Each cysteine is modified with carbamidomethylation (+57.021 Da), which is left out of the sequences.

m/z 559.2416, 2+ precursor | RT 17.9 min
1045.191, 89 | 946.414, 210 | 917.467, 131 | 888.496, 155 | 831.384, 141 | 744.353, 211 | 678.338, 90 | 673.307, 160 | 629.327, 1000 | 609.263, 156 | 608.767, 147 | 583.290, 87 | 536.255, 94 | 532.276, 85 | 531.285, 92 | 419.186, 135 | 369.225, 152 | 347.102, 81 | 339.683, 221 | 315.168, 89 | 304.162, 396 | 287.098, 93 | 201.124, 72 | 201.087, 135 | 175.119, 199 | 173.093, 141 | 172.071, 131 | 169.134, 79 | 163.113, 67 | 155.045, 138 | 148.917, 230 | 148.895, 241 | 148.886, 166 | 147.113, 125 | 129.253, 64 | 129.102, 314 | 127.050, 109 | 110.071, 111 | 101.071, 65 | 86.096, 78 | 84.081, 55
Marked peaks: y1 +R at 175.119; y2 +E at 304.162; y3 +D at 419.186; y4 +I at 532.276; y5 +P at 629.327; y5^2 at 315.168; y6 +D at 744.353; y7 +S at 831.384; y8 +D at 946.414; b2 +GN at 172.071; b3 +D at 287.098; b2-NH3 at 155.045; imm(L/I) at 86.096
Putative peptide: GNDSDPIDER
Probability correct: 99%
Mods: none
Molecular formula: C43H68N14O21
Calculated monoisotopic mass: 1116.4683 Da
Precursor mass error: +0.3 ppm
Share of listed intensity explained: 44%
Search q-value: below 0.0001
From protein: RNA recognition motif-containing protein (TGME49_304760, S8GDK9)
Location: 167-176
Species: Toxoplasma gondii

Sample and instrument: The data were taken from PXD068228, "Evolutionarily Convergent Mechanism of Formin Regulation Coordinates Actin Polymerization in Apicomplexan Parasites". Source organism: Toxoplasma gondii ME49. Experimental condition: strain: ME49; extract: in-gel tryptic digest. Digestion was done with trypsin. The spectra were recorded on Orbitrap Eclipse.